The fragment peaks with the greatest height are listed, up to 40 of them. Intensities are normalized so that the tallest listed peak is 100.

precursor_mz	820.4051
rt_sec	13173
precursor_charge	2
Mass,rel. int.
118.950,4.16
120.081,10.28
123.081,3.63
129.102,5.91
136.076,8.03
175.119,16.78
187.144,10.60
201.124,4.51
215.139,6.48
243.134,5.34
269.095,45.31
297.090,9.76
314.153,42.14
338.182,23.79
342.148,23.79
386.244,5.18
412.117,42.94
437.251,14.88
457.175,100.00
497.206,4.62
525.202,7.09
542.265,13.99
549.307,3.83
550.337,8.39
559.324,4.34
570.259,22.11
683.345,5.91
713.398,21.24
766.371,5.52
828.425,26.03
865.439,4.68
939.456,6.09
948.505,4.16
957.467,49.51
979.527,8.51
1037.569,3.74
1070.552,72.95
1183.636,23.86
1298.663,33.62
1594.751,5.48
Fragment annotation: y1 (175.119) | y2 (338.182) | y3 (437.251) | y4 (550.337) | y5 (713.398) | y6 (828.425) | y7 (957.467) | y8 (1070.552) | y9 (1183.636) | y10 (1298.663) | b2 (342.148) | b3 (457.175) | b4 (570.259) | b5 (683.345) | y7-H2O (939.456) | a2 (314.153) | a4 (542.265) | int. LE-CO (215.139) | int. LE (243.134) | imm Y (136.076)
Assignment: C[Nethylmaleimide]LDILEDYLVYR
Probability: 0.99
Modified residues: N-ethylmaleimide on C1; Formula: C75H114N16O23S; Share of listed intensity explained: 73%; Bond coverage: 10 of 11; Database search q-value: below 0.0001; Precursor neutral mass: 1638.796 Da

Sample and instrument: The sample is from Drosophila melanogaster. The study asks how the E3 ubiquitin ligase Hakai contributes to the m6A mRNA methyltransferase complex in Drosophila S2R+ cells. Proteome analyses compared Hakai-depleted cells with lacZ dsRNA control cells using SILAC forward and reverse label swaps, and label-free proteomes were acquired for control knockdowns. Sample conditions: strain: S2R+; material: cells; genotype: control knockdown (lacZ dsRNA). The sample was digested using trypsin. Setup: Q Exactive Plus, HCD.